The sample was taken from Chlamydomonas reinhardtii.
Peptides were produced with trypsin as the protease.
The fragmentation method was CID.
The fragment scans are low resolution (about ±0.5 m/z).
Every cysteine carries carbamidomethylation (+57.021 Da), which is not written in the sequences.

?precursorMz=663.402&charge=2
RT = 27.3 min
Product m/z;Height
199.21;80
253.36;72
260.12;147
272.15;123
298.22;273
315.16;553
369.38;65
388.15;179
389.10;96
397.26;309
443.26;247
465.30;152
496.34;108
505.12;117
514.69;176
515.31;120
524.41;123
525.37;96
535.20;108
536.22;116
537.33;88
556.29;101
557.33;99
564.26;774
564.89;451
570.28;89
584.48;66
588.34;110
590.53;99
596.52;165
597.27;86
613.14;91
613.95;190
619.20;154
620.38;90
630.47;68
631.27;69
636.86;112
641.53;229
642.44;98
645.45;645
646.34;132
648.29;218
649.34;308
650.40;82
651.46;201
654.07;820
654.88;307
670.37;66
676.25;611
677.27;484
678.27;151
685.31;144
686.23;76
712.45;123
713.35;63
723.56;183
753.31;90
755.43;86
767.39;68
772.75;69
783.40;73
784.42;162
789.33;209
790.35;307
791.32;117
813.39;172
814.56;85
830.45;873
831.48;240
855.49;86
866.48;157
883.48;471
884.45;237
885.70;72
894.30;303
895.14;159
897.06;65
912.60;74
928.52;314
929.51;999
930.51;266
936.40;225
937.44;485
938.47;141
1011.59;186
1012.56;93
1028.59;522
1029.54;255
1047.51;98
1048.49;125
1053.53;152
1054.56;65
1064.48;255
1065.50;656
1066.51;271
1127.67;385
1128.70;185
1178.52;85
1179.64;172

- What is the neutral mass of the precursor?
  Multiplying (m/z − 1.00728) by 2 gives a neutral mass of 1324.789 Da.

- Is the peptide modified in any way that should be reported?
  No, none to report.

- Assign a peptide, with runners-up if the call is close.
  VVVVVCNLKPAK
Reliability: high
Alternative assignments: none in contention

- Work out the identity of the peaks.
  m/z 199.21: b2
m/z 298.22: b3
m/z 315.16: y3
m/z 369.38: a4
m/z 397.26: b4
m/z 443.26: y4
m/z 465.30: y8^2+
m/z 496.34: b5
m/z 556.29: y5
m/z 564.26: y10^2+
m/z 613.95: y11^2+
m/z 654.07: parent-18^2+
m/z 670.37: y6
m/z 813.39: y7-17
m/z 814.56: y7-17 isotope
m/z 830.45: y7
m/z 831.48: y7 isotope
m/z 866.48: b8-17
m/z 883.48: b8
m/z 884.45: b8 isotope
m/z 912.60: y8-17
m/z 929.51: y8
m/z 930.51: y8 isotope
m/z 1011.59: b9
m/z 1012.56: b9 isotope
m/z 1028.59: y9
m/z 1029.54: y9 isotope
m/z 1127.67: y10
m/z 1128.70: y10 isotope
m/z 1179.64: b11

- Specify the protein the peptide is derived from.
  tRNA-binding domain-containing protein (CHLRE_03g145967v5, A0A2K3DVD7), residues 337 to 348.

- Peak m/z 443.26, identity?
  The ion at m/z 443.26 is y4, corresponding to the last 4 residues (KPAK), charge 1+.

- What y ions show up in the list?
  y3, y4, y5, y6, y7, y8, y9, y10 and y11.